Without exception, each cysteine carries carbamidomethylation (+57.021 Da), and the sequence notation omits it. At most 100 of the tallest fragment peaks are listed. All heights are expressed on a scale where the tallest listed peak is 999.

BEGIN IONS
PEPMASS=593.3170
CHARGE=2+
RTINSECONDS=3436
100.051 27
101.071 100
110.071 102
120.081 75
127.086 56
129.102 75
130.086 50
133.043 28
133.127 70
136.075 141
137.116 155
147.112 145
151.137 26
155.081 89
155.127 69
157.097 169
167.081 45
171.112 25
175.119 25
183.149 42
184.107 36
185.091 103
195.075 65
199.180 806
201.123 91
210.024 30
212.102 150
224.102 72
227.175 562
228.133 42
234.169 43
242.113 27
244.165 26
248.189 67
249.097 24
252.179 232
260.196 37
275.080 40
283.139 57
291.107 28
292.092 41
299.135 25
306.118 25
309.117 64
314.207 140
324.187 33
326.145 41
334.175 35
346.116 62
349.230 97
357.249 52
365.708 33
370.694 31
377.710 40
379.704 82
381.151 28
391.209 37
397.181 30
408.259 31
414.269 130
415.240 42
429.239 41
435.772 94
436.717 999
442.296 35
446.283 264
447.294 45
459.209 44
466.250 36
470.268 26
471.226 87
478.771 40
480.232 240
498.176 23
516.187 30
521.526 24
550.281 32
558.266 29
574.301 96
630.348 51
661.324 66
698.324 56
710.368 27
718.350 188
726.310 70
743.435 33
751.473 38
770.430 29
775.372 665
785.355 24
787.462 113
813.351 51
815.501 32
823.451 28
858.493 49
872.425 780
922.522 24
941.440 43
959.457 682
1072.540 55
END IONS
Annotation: 147.112 y1 | 260.196 y2 | 357.249 y3 | 414.269 y4 | 574.301 y5 | 718.350 y7 | 775.372 y8 | 872.425 y9 | 436.717 y9++ | 959.457 y10 | 480.232 y10++ | 1072.540 y11 | 227.175 b2 | 314.207 b3 | 129.102 y1-H2O | 130.086 y1-NH3 | 941.440 y10-H2O | 471.226 y10-H2O++ | 199.180 a2 | 127.086 int. PG-CO | 155.081 int. PG | 157.097 int. SP-CO | 167.081 int. SP-H2O | 185.091 int. SP | 201.123 int. LS | 212.102 int. PGG | 224.102 int. SPG-H2O | 242.113 int. SPG | 299.135 int. SPGG | 516.187 int. PGGSCG | 133.043 Imm-C(cam)
Suggested sequence: ILSPGGSCGPIK (0.99)
Mods: only the fixed ones | Chemical formula: C51H88N14O16S | Calculated monoisotopic mass: 1184.6223 Da | Share of listed intensity explained: 64% | Backbone bonds with an ion: 10 of 11 | Source protein: General transcription factor II-I (GTF2I, P78347) | Taxon: Homo sapiens | Neutral mass: 1184.619 Da | Residues the ladder does not order: G6-S7

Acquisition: The sample under study is from Homo sapiens. Fragmentation used: HCD.